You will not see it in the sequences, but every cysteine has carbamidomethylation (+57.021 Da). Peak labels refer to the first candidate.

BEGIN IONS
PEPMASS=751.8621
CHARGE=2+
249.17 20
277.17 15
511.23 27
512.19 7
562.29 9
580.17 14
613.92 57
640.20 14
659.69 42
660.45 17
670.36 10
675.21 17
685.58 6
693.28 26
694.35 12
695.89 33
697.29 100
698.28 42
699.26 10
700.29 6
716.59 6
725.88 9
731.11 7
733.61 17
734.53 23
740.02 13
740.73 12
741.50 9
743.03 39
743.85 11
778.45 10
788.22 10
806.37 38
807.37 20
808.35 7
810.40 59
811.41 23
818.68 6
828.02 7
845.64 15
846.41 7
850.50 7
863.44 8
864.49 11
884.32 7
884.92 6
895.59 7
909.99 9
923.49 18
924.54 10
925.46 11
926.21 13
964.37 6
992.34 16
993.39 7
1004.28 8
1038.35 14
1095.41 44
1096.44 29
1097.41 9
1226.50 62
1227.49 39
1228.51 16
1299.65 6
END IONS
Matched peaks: y5 511.23 | y6 640.20 | y7 697.29 | y8 810.40 | y9 923.49 | y10 1038.35 | y11 1095.41 | y12 1226.50 | y12(2+) 613.92 | y13(2+) 670.36 | b2 277.17 | b5 580.17 | b6 693.28 | b7 806.37 | b8 863.44 | b9 992.34 | b12 1299.65 | b5-H2O 562.29 | b6-H2O 675.21 | a2 249.17 | a9 964.37 | p-H2O(2+) 743.03 | y5 M+1 512.19 | b6 M+1 694.35 | y7 M+1 698.28 | b7 M+1 807.37 | y8 M+1 811.41 | y9 M+1 924.54 | b9 M+1 993.39 | y11 M+1 1096.44 | y12 M+1 1227.49
Likeliest peptide: YLMGDILGEGSYGK
Reliability: almost certain, 99%
Elemental formula: C67H103N15O22S | Precursor error: -1.8 ppm | Share of listed intensity explained: 68% | Bond coverage: 10 of 13 | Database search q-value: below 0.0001 | Protein: Serine/threonine-protein kinase STK11 (CGI_10026814, K1QTW2) | Protein's organism: Magallana gigas | Precursor neutral mass: 1501.710 Da | Order not fixed by the main ion series: G10-Y12, G13-K14

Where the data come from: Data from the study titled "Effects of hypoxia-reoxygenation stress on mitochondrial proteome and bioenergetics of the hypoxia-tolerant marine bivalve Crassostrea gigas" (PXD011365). Sample species: Magallana gigas. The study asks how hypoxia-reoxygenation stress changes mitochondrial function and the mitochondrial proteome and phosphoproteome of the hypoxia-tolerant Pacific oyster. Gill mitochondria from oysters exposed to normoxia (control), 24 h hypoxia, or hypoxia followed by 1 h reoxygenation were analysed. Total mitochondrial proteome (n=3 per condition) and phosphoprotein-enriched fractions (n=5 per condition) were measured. Sample conditions: material: gill mitochondria; extract: phosphoprotein-enriched mitochondrial proteins. Digest: trypsin. Fragment tolerance: 0.5 m/z.